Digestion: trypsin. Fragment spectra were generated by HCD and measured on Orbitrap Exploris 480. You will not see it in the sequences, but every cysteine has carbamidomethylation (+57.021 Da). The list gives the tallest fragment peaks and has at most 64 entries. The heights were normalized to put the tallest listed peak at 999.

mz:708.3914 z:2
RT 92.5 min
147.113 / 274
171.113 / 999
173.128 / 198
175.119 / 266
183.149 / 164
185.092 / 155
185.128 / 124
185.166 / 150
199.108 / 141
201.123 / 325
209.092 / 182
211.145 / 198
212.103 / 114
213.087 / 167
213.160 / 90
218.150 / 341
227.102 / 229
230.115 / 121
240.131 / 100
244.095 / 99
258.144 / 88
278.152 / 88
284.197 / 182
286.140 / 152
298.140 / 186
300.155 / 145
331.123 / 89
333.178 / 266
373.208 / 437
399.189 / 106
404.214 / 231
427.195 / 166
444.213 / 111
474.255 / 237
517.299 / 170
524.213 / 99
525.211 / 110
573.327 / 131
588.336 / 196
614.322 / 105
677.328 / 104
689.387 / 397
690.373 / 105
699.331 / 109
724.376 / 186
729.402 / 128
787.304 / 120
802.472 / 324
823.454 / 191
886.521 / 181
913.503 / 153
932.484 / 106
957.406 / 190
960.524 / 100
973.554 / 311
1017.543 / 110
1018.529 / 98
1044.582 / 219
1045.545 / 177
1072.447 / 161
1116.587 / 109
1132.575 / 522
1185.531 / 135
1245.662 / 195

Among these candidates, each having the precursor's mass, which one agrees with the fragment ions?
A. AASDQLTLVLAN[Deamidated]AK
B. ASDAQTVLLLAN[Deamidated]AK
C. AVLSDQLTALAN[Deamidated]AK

The answer is C. Compare the matched b and y ions: 6 for A, 5 for B and 14 for C.

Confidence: secure
Explained peaks: [(147.113, "y1 +K"), (218.150, "y2 +A"), (333.178, "y3 +N[Deamidated]"), (404.214, "y4 +A"), (517.299, "y5 +L"), (588.336, "y6 +A"), (689.387, "y7 +T"), (802.472, "y8 +L"), (1045.545, "y10 +DQ"), (1132.575, "y11 +S"), (1245.662, "y12 +L"), (171.113, "b2 +AV"), (284.197, "b3 +L"), (614.322, "b6 +SDQ"), (201.123, "y2-NH3"), (913.503, "y9-NH3"), (300.155, "internal LAN[Deamidated]"), (331.123, "internal SDQ"), (444.213, "internal LSDQ")]